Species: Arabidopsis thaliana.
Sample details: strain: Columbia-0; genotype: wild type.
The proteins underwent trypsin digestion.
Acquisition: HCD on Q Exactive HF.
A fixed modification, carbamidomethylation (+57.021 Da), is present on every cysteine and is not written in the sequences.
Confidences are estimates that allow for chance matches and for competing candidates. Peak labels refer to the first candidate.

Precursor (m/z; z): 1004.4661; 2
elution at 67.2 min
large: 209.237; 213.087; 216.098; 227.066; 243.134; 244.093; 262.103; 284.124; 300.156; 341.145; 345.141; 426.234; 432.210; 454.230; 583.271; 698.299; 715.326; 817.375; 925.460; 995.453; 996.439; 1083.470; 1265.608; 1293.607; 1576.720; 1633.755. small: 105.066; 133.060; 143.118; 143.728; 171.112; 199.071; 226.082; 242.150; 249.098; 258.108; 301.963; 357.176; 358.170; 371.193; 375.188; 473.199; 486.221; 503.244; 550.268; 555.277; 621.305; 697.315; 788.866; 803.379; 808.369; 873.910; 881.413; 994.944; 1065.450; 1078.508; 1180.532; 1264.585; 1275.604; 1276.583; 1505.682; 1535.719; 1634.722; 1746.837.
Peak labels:
y1+ +N 133.060
y2+ +E 262.103
y3+ +I 375.188
y4+ +G 432.210
y5+ +A 503.244
y7+ +PD 715.326
y9+ +PL 925.460
y12+ +HDS 1264.585
y15+ +SLA 1535.719
b2+ +SQ 216.098
b3+ +E 345.141
b4+ +Q 473.199
b8+ 881.413
b9+ +D 996.439
b10+ +S 1083.470
b11+ +P 1180.532
b12+ +L 1293.607
b14+ +PD 1505.682
b15+ +A 1576.720
b15++ 788.866
b16+ +G 1633.755
b16++ 817.375
b17+ +I 1746.837
b17++ 873.910
y2-H2O+ 244.093
y3-H2O+ 357.176
y5-NH3+ 486.221
y7-H2O+ 697.315
y7-NH3+ 698.299
b2-NH3+ 199.071
b10-H2O+ 1065.450
b12-H2O+ 1275.604
b12-NH3+ 1276.583
b16-H2O++ 808.369
a12+ 1265.608
parent-H2O++ 995.453
internal-GI-CO 143.118
internal-GI 171.112
internal-PD 213.087
internal-AGI 242.150
internal-IE 243.134
internal-QE 258.108
internal-PDA 284.124
internal-GIE 300.156
internal-PDAG 341.145
internal-AGIE 371.193
internal-PDAGI 454.230
internal-PDAGIE 583.271
Leading candidate: SQEQSLAHDSPLPDAGIEN
Confidence in the match: almost certain, 99%
PTMs: none | Formula: C83H130N24O34 | Calculated mass: 2006.9181 Da | Mass error: -0.2 ppm | Matched intensity: 86% | Observed mass: 2006.918 Da